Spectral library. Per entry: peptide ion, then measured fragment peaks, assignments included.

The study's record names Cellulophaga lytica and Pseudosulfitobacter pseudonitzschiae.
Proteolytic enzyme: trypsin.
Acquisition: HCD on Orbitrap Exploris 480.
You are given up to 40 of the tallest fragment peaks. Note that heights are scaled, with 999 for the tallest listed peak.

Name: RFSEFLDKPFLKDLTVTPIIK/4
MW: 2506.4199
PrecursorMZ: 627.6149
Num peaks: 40
120.0808 421 immonium F
129.1022 999 y(1)-18
130.0864 174 y(1)-17
147.1129 308 y(1)
201.1234 250 int TV
226.1189 176
244.1295 143 int DK
245.1287 135 int PF
260.1976 208 y(2)
470.3338 432 y(4)
504.2439 136
520.2517 436 b(4)
535.9509 123
541.9548 284 b(13)^3
563.7864 133
571.3820 332 y(5)
577.7850 154
578.2855 172
579.6549 172 b(14)^3
618.8115 128
622.2911 173
623.3618 282 precursor-17^4
623.6060 124
667.3194 528 b(5)
670.4493 364 y(6)
691.3735 121
712.3887 143 b(18)^3
742.9577 456 y(13)^2
752.4118 128 a(6)
754.9207 215 b(12)^2
771.4972 588 y(7)
780.4027 417 b(6)
803.4263 124 b(13)-18^2
812.4321 178 b(13)^2
820.8685 133
877.4096 146
884.5831 165 y(8)
895.4286 673 b(7)
999.6118 239 y(9)
1023.5284 182 b(8)
Estimated probability: 99%